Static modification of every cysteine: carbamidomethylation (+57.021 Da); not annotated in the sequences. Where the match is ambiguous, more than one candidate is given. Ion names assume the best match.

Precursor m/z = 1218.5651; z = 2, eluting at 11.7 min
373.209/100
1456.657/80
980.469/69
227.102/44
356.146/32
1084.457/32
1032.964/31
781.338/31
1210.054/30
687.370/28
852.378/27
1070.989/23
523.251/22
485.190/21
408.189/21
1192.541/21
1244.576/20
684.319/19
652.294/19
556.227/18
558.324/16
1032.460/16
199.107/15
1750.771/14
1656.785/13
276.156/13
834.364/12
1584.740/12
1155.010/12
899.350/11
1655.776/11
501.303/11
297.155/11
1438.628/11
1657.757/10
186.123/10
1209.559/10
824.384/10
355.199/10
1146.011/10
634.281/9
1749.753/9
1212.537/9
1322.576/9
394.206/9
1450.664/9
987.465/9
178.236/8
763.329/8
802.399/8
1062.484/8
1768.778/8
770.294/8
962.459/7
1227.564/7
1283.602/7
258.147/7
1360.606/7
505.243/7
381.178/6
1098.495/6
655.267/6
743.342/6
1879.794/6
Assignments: y2+ at 276.156, y3+ at 373.209, y4+ at 501.303, y5+ at 558.324, y6+ at 687.370, y7+ at 802.399, y9+ at 987.465, y11+ at 1244.576, y13+ at 1456.657, y14+ at 1584.740, y15+ at 1655.776, b3+ at 297.155, b4+ at 394.206, b5+ at 523.251, b6+ at 652.294, b7+ at 781.338, b8+ at 852.378, b9+ at 980.469, b11+ at 1192.541, b16+ at 1749.753, b19++ at 1032.460, y2-H2O+ at 258.147, y3-H2O+ at 355.199, y10-NH3+ at 1098.495, y13-H2O+ at 1438.628, b5-H2O+ at 505.243, b6-H2O+ at 634.281, b7-H2O+ at 763.329, b8-H2O+ at 834.364, b9-H2O+ at 962.459, a8+ at 824.384, p-H2O++ at 1209.559, p-NH3++ at 1210.054, internal GK at 186.123, internal PE-CO at 199.107, internal PE at 227.102, internal PEE at 356.146, internal PEEE at 485.190, internal PEEEA at 556.227, internal PDEQGQ at 655.267, internal PEEEAK at 684.319, b19++ M+1 at 1032.964, y15+ M+1 at 1656.785, b16+ M+1 at 1750.771
Best match: [Gln->pyro-Glu]-QGKPEEEAKPDEQGQDEGKPEK
Match confidence: 99%
Modifications: cyclisation to pyroglutamate on the N-terminus | Chemical formula: C101H158N28O42 | Calculated mass: 2435.1088 Da | Precursor mass error: +2.8 ppm | Share of listed intensity explained: 80% | Backbone bonds with an ion: 15 of 21 | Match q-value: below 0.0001 | Precursor neutral mass: 2435.116 Da

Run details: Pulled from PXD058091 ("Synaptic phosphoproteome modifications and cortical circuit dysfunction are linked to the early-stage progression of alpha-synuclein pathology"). Organism: Mus musculus. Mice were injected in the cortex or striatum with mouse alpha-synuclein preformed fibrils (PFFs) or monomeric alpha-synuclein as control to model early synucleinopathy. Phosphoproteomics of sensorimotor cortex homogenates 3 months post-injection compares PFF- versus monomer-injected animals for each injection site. Sample details: strain: C57; material: sensorimotor cortex homogenate; treatment: alpha-synuclein preformed fibrils; time: 3 months post-injection; extract: phosphopeptide enrichment (PolyMAC). Proteolytic enzyme: trypsin. Instrument: Orbitrap Fusion Lumos; fragmentation: HCD.